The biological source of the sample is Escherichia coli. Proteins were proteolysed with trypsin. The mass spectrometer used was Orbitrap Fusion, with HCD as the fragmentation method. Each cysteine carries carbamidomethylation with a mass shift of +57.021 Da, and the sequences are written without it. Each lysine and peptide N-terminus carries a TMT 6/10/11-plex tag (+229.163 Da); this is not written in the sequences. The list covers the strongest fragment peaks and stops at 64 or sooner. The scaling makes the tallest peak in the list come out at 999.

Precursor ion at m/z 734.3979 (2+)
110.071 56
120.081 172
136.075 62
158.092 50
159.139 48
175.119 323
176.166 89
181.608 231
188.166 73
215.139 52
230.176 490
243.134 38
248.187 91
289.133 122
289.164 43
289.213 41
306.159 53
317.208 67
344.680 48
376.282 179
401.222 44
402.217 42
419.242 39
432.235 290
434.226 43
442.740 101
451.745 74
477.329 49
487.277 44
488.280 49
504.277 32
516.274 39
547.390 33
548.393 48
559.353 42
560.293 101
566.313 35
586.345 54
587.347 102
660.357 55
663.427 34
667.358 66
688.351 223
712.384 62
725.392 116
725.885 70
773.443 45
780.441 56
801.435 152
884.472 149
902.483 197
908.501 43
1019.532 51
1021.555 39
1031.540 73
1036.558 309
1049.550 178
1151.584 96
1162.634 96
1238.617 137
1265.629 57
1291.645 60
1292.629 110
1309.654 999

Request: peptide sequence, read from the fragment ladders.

The precursor has m/z 734.3979 and charge 2+, which gives a neutral mass of 1466.781 Da.

Reading from the C-terminal end, the y series starts at water plus a proton (19.018):
y1 175.119: +156.101 = R
y2 306.159: +131.040 = M
y3 419.242: +113.083 = L/I
y4 566.313: +147.071 = F
y5 667.358: +101.045 = T
y6 780.441: +113.083 = L/I
y7 908.501: +128.060 = Q
y8 1036.558: +128.057 = Q
y9 1151.584: +115.026 = D
Delta mass, final y ion to intact peptide (MH+): 316.20 = S with the terminal +229.16

With a proton (1.007) as the starting point, the b ladder from the N-terminus reads:
b1 317.208: +316.201 = S with the terminal +229.16
b2 432.235: +115.027 = D
b3 560.293: +128.058 = Q
b4 688.351: +128.058 = Q
b5 801.435: +113.084 = L/I
b6 902.483: +101.048 = T
b7 1049.550: +147.067 = F
b8 1162.634: +113.084 = L/I
Remaining mass between the last b ion and MH+ - H2O: 287.14 = perhaps M + R, or T + W (order unknown)

Match = SDQQLTFLMR, mass (calc.) = 1466.775 Da. Caveat: nothing in these steps tells L from I.

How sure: very high, 99%
Assigned peaks:
175.119 → y1
1036.558 → y8
432.235 → b2
688.351 → b4
902.483 → b6
1049.550 → b7
120.081 → imm F
801.435 → b5
884.472 → b6-H2O
289.133 → y2-NH3
725.392 → prec-H2O 2+
560.293 → b3
1162.634 → b8
1151.584 → y9
1031.540 → b7-H2O
725.885 → prec-NH3 2+
317.208 → b1
667.358 → y5
780.441 → y6
660.357 → a4
306.159 → y2
215.139 → int. LT
1019.532 → y8-NH3
158.092 → y1-NH3
908.501 → y7
402.217 → y3-NH3
419.242 → y3
1021.555 → a7
566.313 → y4